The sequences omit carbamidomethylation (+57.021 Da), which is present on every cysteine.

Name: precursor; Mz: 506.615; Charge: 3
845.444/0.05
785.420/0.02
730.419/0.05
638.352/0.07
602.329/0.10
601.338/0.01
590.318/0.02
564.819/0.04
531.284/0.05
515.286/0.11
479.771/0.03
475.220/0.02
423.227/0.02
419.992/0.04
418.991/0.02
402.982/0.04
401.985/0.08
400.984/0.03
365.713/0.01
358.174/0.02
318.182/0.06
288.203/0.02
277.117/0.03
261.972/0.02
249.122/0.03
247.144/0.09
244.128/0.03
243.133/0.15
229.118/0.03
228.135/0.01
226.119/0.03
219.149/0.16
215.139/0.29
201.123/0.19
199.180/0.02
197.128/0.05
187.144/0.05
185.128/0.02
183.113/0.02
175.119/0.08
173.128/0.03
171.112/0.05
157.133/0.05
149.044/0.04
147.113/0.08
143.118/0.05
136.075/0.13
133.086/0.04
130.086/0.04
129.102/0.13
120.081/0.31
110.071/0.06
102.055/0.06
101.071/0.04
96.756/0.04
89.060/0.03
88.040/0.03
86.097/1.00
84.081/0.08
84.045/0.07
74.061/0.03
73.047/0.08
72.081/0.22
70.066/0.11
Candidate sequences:
#1 LEFVALDKAENIR: 99%
Formula: C68H112N18O21 | Theoretical neutral mass: 1516.8249 Da | Backbone bonds with an ion: 10 of 12 | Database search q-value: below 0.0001 | From protein: Phosphomannomutase (TRIADDRAFT_52968, B3RMY2) | Location: 141-153 | Observed mass: 1516.823 Da
Peaks accounted for:
72.081,immonium V
84.045,immonium E-H2O
84.081,immonium K-NH3
86.097,immonium L/I
88.040,immonium D
102.055,immonium E
120.081,immonium F
143.118,int(VA-CO)
157.133,int(AL-CO)
171.112,int(VA)
175.119,y1
185.128,int(AL)
201.123,int(LD-CO)
215.139,a2
219.149,int(FV-CO)
228.135,int(NI)
229.118,int(LD)
243.133,b2
244.128,int(DK)
247.144,int(FV)
249.122,int(EF-CO)
277.117,int(EF)
288.203,y2
318.182,int(FVA)
365.713,y6++
423.227,y7++
479.771,y8++
515.286,y9++
531.284,y4
564.819,y10++
602.329,y5
638.352,y11++
730.419,y6
845.444,y7

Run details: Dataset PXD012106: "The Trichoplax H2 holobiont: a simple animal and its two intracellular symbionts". The sample material stems from Trichoplax sp. H2. Experimental condition: material: whole animals. The digesting enzyme was trypsin. The measurements used Q Exactive as the mass spectrometer and HCD for fragmentation.